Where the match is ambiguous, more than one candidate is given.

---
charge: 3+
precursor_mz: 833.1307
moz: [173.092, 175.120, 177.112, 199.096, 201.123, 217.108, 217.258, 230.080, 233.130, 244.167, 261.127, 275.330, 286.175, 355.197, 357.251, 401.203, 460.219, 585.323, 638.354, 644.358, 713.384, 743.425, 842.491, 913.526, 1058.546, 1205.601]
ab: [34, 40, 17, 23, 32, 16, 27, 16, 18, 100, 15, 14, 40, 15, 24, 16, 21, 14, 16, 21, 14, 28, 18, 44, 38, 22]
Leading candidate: TALLDAAGVASLLSTAEAVVTE(cam)IPK 40%
Observed mass: 2496.370 Da
Ion assignments:
- 173.09: b2
- 201.12: int. SL
- 244.17: y2
- 286.18: b3
- 357.25: y3
- 401.20: int. TE(cam)I
- 585.32: b6
- 638.35: b7-H2O
- 644.36: y5
- 713.38: b8
- 743.43: y6
- 842.49: y7
- 913.53: y8

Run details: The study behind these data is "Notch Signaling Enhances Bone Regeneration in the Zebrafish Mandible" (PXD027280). Biological source: Danio rerio. The study asks how Notch signaling affects bone regeneration after mandibular injury in zebrafish, using pharmacological Notch inhibition and conditional transgenic Notch stimulation. Proteomics of the regenerating mandible tissue was used to examine how Notch shapes the metabolic landscape of the callus. Experimental condition: material: regenerating mandible tissue. Protease for the digest: trypsin. Data acquired on Q Exactive HF. Processing: isotope clusters collapsed and converted to charge 1; other peaks left as measured.